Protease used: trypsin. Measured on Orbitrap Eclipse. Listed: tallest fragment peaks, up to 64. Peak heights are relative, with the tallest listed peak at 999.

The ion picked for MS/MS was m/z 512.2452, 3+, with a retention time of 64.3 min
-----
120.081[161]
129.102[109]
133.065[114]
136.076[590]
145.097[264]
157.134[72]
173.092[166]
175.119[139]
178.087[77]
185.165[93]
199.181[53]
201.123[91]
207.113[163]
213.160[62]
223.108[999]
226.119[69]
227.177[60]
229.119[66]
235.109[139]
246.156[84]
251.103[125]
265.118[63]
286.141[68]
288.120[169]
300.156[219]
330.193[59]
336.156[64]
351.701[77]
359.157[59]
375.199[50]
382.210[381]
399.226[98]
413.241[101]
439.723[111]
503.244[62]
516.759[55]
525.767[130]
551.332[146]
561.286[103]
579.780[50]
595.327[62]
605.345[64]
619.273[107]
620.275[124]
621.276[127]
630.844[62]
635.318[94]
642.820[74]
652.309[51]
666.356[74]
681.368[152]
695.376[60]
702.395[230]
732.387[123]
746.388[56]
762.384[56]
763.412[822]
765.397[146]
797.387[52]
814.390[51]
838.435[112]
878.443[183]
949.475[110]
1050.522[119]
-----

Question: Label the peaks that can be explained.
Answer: 551.33: y(4) | 666.36: y(5) +D | 763.41: y(6) +P | 382.21: y(6)(2+) | 878.44: y(7) +D | 439.72: y(7)(2+) | 949.48: y(8) +A | 1050.52: y(9) +T | 525.77: y(9)(2+) | 561.29: y(10)(2+) +A | 642.82: y(11)(2+) +Y | 251.10: b(2) +SY | 129.10: y(1)-18 | 746.39: y(6)-17 | 516.76: y(9)-18(2+) | 223.11: a(2) | 145.10: int(AT-28) | 173.09: int(AT) | 207.11: int(YA-28) | 235.11: int(YA) | 288.12: int(TAD) | 336.16: int(YAT) | 359.16: int(ATAD) | 120.08: imm F | 136.08: imm Y

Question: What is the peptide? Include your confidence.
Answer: SYYATADPDTFRK
Estimated probability: 99%
Runners-up: n/a

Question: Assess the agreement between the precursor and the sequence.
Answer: Against the calculated m/z of 512.2439, the error is +2.5 ppm.